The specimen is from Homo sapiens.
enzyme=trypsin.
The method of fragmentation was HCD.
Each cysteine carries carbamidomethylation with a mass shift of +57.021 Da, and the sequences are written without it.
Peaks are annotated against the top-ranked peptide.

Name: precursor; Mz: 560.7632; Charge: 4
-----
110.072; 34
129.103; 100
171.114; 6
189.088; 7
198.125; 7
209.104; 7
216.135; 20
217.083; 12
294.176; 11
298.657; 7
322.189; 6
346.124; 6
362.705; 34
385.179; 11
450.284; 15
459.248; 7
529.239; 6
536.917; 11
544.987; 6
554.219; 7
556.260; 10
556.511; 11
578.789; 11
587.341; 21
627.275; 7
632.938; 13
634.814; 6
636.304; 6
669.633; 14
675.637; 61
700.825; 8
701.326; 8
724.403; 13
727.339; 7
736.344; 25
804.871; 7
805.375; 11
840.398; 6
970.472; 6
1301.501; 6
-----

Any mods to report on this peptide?
Nope.

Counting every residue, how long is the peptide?
Its length is 19 residues.

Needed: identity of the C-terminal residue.
Lysine, symbol K.

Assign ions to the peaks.
Imm-H 110.07, y1-H2O 129.10, SE-CO internal 189.09, b2-H2O 198.13, AH internal 209.10, b2 216.14, SE internal 217.08, y4^2 294.18, SEE internal 346.12, y5^2 362.71, b7^2 385.18, y3 450.28, y13^3 536.92, precursor-H2O^4 556.26, precursor-NH3^4 556.51, y9^2 578.79, y4 587.34, b12-NH3^2 627.28, y10^2 636.30, y17^3 675.64, y11^2 700.83, y11^2 isotope 701.33, y5 724.40, y12-H2O^2 727.34, y12^2 736.34, y13^2 804.87, y13^2 isotope 805.38, y7 970.47

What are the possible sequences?
  SKSEEAHAEDSVMDHHFRK [99%]